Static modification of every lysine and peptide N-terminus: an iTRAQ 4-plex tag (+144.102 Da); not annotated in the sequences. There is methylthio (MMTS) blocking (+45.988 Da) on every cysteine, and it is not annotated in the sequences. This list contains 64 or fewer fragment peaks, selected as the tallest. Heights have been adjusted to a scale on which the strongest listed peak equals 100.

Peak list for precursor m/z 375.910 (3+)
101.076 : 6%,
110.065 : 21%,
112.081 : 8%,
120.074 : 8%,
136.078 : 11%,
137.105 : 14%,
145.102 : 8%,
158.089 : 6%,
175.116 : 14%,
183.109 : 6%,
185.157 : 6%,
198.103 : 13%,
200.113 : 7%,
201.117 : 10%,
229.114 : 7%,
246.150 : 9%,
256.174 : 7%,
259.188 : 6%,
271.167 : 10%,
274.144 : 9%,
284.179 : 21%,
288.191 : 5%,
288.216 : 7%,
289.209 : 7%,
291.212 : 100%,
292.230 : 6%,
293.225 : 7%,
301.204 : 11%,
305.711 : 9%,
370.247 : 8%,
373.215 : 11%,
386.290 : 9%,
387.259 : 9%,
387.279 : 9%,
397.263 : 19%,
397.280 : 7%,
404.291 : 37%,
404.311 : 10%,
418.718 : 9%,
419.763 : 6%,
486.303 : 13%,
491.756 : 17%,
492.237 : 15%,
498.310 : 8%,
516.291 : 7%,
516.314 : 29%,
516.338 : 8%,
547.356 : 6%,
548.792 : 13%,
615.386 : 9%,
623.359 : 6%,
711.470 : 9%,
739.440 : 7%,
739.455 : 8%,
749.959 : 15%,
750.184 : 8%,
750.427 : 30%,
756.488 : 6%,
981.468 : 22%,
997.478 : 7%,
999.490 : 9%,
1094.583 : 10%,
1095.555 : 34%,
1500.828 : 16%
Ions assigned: 516.314: y4; 397.263: b2-17; 175.116: y1; 387.279: y3; 615.386: y5; 305.711: b4^2+; 498.310: y4-18; 739.455: b5; 370.247: y3-17; 256.174: b3^2+; 419.763: b6^2+; 158.089: y1-17
Plausible peptides:
  RLPVEVIR | 99%
PTMs: only the fixed ones
Calculated mass: 1124.7152 Da
Backbone bonds with an ion: 5 of 7
Precursor neutral mass: 1124.708 Da
Order taken from the database: R1-P3

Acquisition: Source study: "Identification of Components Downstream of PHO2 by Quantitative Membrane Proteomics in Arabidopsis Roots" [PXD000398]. Sample: Arabidopsis thaliana. The study searched for proteins downstream of the ubiquitin-conjugating enzyme PHO2 in Arabidopsis roots. It used iTRAQ-labelled quantitative membrane proteomics, comparing wild type and the pho2 mutant under two phosphate growth conditions, with SCX-fractionated replicate sets. Root membrane proteins were digested with trypsin, labelled with iTRAQ 4-plex and fractionated by SCX. LC-MS/MS ran on a Waters Q-TOF Premier (replicate 1) or an AB SCIEX TripleTOF 5600 (replicates 2 and 3). The sample: material: root; fraction: SCX fraction 48. The digesting enzyme was trypsin. The instrument in this experiment was TripleTOF 5600.